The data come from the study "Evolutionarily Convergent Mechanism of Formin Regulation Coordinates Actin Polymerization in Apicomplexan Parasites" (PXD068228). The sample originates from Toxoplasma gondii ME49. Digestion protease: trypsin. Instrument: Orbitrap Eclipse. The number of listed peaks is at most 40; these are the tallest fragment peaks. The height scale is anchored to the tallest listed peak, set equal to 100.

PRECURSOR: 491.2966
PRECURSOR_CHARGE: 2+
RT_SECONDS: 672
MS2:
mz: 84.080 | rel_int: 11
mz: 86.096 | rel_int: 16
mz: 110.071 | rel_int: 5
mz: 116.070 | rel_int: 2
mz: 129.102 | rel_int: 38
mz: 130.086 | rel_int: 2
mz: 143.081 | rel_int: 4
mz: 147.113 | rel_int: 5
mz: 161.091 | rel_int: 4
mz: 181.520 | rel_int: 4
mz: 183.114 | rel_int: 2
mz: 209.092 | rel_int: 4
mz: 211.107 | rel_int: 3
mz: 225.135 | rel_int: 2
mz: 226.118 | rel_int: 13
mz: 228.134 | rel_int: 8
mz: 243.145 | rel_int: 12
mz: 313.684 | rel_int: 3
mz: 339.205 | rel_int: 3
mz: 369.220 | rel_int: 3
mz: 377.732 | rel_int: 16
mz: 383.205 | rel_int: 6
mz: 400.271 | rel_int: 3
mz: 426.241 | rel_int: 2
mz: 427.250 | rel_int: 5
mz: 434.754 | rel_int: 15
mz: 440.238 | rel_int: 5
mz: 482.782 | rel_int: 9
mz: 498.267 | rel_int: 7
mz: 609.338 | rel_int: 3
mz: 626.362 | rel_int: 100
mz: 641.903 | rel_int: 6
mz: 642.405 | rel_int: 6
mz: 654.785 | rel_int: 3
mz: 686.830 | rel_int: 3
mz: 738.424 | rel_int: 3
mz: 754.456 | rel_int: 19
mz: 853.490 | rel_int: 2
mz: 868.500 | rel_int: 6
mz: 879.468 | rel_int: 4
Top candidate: INKPERPK
Probability: 0.99
Alternative assignments: none found
Molecular formula: C43H76N14O12 | Theoretical neutral mass: 980.5767 Da | Cleavages seen: 6 of 7 | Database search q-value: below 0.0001 | Observed mass: 980.579 Da | Order not shown by the fragments: P4-E5
Peak assignments:
ion	m/z
y1	147.11
y3	400.27
y5	626.36
y5++	313.68
y6	754.46
y6++	377.73
y7	868.50
y7++	434.75
b2	228.13
b6	738.42
y1-H2O	129.10
y1-NH3	130.09
y5-NH3	609.34
y6-NH3++	369.22
y7-NH3++	426.24
b2-NH3	211.11
b3-NH3	339.21
precursor-NH3++	482.78
internal NK	243.15
internal PER	383.21
K-NH3 immonium	84.08
L/I immonium	86.10